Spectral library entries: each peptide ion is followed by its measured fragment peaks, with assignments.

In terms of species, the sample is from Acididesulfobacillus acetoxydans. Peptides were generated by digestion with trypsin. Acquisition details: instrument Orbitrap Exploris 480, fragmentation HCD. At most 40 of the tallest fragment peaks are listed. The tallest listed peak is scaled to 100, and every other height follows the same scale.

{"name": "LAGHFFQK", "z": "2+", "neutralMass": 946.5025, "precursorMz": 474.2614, "peaks": [[110.0717,9,"immonium H"],[129.1029,38,"y1-H2O"],[130.0870,8,"y1-NH3"],[136.0764,100],[147.1136,14,"y1"],[157.1343,8,"a2"],[166.0613,6],[171.1137,5],[175.1196,6],[187.1446,4],[213.0881,7],[226.1197,5],[235.1208,9],[243.1456,5],[249.1611,49],[277.1553,14],[341.1827,9],[353.6859,4,"y5²⁺"],[382.1964,6,"y6²⁺"],[389.2540,7],[415.7772,5],[417.7183,8,"y7²⁺"],[422.2389,4,"y3"],[442.2295,5],[454.2687,4],[457.2163,4],[512.8134,4],[521.8193,38],[550.3288,4],[555.3215,5],[563.3380,7],[569.3110,7,"y4"],[572.3422,32],[589.3705,21],[593.8073,8],[702.4533,13],[763.3948,10,"y6"],[830.5554,6],[834.4344,8,"y7"],[945.5770,9]]}
Assignment confidence: confident, 99%

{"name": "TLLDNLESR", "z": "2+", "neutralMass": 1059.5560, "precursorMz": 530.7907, "peaks": [[101.0717,5],[104.0534,6],[110.0717,2],[120.0816,2],[129.1030,9],[136.0764,3],[143.1186,5],[147.1135,2],[158.1008,3],[171.1143,2],[173.1297,5],[175.1202,6,"y1"],[187.1450,96,"a2"],[199.1819,3],[201.1237,4,"internal-LD-CO"],[203.1222,9],[215.1402,34,"b2"],[229.1199,3,"internal-LD"],[231.1169,2],[262.1527,10,"y2"],[272.1743,2],[343.1613,4,"internal-LDN"],[391.1954,7,"y3"],[423.7209,3,"y7²⁺"],[504.2808,6,"y4"],[589.3491,3],[600.3225,3],[601.3132,5],[617.3656,2],[618.3226,30,"y5"],[676.3746,2],[714.4030,4],[716.3247,3,"y6-NH3"],[733.3510,56,"y6"],[828.4302,9,"y7-H2O"],[829.4295,18],[846.4360,100,"y7"],[859.4598,3],[928.5028,3],[959.5212,3,"y8"]]}
Assignment confidence: confident, 99%

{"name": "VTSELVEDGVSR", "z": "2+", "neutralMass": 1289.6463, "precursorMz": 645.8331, "peaks": [[128.1076,10],[129.1026,12],[171.0776,6,"internal-TS-H2O"],[173.1293,37,"a2"],[175.1200,9,"y1"],[183.1135,12,"b2-H2O"],[189.0878,9,"internal-TS"],[201.1244,30,"b2"],[217.0831,16,"internal-SE"],[252.1372,4],[262.1522,7,"y2"],[270.1455,14,"b3-H2O"],[300.1204,8,"internal-TSE-H2O"],[312.1601,4],[317.2227,6],[318.1320,8,"internal-TSE"],[330.1685,16,"internal-SEL"],[387.1896,5],[399.1886,11,"b4-H2O"],[417.1995,14,"b4"],[418.2437,31,"y4"],[431.2159,12,"internal-TSEL"],[472.2796,5],[494.2657,5],[502.2926,7,"a5"],[512.2744,6,"b5-H2O"],[530.2845,11,"b5"],[533.2705,27,"y5"],[536.7725,6,"y10-H2O²⁺"],[602.3084,5],[637.8647,9],[662.3134,78,"y6"],[761.3826,100,"y7"],[874.4675,59,"y8"],[934.4323,4],[1003.5086,26,"y9"],[1047.5254,7],[1072.5400,6,"y10-H2O"],[1090.5416,88,"y10"],[1191.5938,15,"y11"]]}
Assignment confidence: confident, 99%